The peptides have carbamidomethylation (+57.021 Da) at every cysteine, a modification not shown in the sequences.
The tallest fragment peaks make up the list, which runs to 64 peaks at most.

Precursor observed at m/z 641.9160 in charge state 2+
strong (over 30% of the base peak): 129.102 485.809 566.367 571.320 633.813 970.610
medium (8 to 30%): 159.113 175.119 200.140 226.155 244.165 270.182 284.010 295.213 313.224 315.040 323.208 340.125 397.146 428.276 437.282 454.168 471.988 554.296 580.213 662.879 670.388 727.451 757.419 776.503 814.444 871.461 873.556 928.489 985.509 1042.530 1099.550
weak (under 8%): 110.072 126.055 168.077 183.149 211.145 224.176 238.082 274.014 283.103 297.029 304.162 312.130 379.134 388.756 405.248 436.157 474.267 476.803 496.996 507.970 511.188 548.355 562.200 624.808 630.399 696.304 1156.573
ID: AKIPPPLPPKPK, 99%
Molecular formula: C63H107N15O13
Precursor mass error: +0.1 ppm
Intensity explained: 35%
Backbone bonds with an ion: 6 of 11
From protein: Mitogen-activated protein kinase kinase kinase kinase 3 (MAP4K3, Q8IVH8)
Position in protein: 429-440
Organism: Homo sapiens
Precursor neutral mass: 1281.817 Da
Labelled peaks: 970.61 y9; 566.37 y5; 129.10 y1-H2O; 485.81 y9^2; 200.14 b2; 437.28 y8^2; 313.22 b3; 776.50 y7; 873.56 y8; 323.21 int. PPK; 295.21 b3-H2O; 244.17 y2; 226.16 y2-H2O; 405.25 int. IPPP; 630.40 int. PPLPPK; 388.76 y7^2

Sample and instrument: Organism of origin: Homo sapiens. Proteins were cut into peptides with trypsin. The method of fragmentation was HCD.